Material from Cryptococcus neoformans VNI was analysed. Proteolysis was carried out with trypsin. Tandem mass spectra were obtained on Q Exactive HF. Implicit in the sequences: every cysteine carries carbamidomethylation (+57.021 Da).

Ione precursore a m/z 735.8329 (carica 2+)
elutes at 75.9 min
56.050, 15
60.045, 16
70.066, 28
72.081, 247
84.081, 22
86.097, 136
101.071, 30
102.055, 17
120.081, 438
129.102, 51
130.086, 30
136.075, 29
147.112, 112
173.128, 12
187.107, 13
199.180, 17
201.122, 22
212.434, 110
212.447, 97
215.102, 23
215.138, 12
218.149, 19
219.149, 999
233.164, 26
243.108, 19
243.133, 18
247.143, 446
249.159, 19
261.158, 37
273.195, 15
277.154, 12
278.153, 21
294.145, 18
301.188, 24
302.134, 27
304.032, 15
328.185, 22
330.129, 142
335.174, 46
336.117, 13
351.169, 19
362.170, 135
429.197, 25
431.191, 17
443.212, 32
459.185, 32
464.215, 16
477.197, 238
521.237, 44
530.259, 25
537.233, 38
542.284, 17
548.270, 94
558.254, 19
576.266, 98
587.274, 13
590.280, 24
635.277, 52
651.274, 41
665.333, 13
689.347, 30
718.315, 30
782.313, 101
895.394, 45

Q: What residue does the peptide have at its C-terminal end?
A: Lysine (K)

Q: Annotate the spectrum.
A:
147.112	y1+
278.153	y2+
335.174	y3+
464.215	y4+
521.237	y5+
635.277	y6+
782.313	y7+
895.394	y8+
247.143	b2+
362.170	b3+
477.197	b4+
576.266	b5+
689.347	b6+
129.102	y1-H2O+
130.086	y1-NH3+
718.315	y7-CH4SO+
459.185	b4-H2O+
558.254	b5-H2O+
219.149	a2+
548.270	a5+
187.107	int(VD-CO)
215.102	int(VD)
328.185	int(DVL)
330.129	int(VDD)
429.197	int(VDDV)
443.212	int(DDVL)
72.081	immonium V
84.081	immonium K-NH3
86.097	immonium L/I
102.055	immonium E
120.081	immonium F

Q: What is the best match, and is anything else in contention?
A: {"FVDDVLM[Oxidation]NGEGMK": "high, 99%"}

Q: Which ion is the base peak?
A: That's a2+ at m/z 219.149, in other words the first 2 residues (FV), charge 1+, minus CO.

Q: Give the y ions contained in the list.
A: y1, y2, y3, y4, y5, y6, y7 and y8.

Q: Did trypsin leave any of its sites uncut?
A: Count: 0.

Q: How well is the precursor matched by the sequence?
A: The theoretical m/z is 735.8338, which gives an error of -1.2 ppm.